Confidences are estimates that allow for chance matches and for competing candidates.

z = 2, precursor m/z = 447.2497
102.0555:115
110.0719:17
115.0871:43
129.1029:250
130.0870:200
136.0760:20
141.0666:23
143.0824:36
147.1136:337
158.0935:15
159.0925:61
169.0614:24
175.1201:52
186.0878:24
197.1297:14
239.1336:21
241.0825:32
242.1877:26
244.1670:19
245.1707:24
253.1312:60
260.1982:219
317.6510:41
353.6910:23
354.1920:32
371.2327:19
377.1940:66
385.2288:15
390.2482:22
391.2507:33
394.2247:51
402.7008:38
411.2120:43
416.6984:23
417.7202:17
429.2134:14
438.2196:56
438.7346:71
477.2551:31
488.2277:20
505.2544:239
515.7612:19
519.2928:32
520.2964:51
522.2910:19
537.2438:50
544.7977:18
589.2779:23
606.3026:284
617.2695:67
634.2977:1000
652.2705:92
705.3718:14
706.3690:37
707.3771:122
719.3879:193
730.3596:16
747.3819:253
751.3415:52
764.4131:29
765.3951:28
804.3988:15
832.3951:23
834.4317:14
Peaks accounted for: 147.1136 [y1], 260.1982 [y2], 377.1940 [b3], 505.2544 [b4], 253.1312 [b4++], 634.2977 [b5], 317.6510 [b5++], 747.3819 [b6], 129.1029 [y1-H2O], 130.0870 [y1-NH3], 242.1877 [y2-H2O], 371.2327 [y3-H2O], 488.2277 [b4-NH3], 617.2695 [b5-NH3], 730.3596 [b6-NH3], 606.3026 [a5], 719.3879 [a6], 438.7346 [precursor-NH3++], 102.0555 [immonium E], 136.0760 [immonium Y]
Candidate: RGYQEIK
Posterior probability: 85%
Mods: none; Error: +9.1 ppm; Cleavages seen: 4 of 6; Taxon: Acididesulfobacillus acetoxydans; Order not shown by the fragments: R1-Y3

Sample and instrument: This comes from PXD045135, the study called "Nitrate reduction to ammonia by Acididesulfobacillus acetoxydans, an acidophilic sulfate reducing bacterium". The sample material stems from Acididesulfobacillus acetoxydans. Experimental condition: strain: DSM 29876; material: cells; medium: anoxic basal medium with glycerol and yeast extract; time: mid-exponential phase; treatment: sulfate as electron acceptor (20 mM sulfate). The peptides result from digestion with trypsin. Mass spectrometer Orbitrap Exploris 480, fragmentation HCD.